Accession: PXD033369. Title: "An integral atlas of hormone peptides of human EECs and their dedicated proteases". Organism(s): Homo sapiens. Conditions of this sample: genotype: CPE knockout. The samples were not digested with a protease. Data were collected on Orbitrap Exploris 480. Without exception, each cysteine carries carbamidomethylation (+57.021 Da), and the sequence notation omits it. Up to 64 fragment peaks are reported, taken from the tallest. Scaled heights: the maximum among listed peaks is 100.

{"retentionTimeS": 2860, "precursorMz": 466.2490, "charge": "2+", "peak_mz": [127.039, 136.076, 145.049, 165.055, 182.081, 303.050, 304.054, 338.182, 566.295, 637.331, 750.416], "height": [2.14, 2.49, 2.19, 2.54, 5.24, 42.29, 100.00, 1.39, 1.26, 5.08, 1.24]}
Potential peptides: {"SHLVEALY": "high"}
Formula: C43H66N10O13
Monoisotopic mass: 930.4811 Da
Mass error: +2.5 ppm
Bonds covered: 4 of 7
Precursor neutral mass: 930.483 Da
Order not shown by the fragments: S1-L3, V4-E5
Peak identities:
y1: 182.081
b3: 338.182
b5: 566.295
b6: 637.331
b7: 750.416
Y immonium: 136.076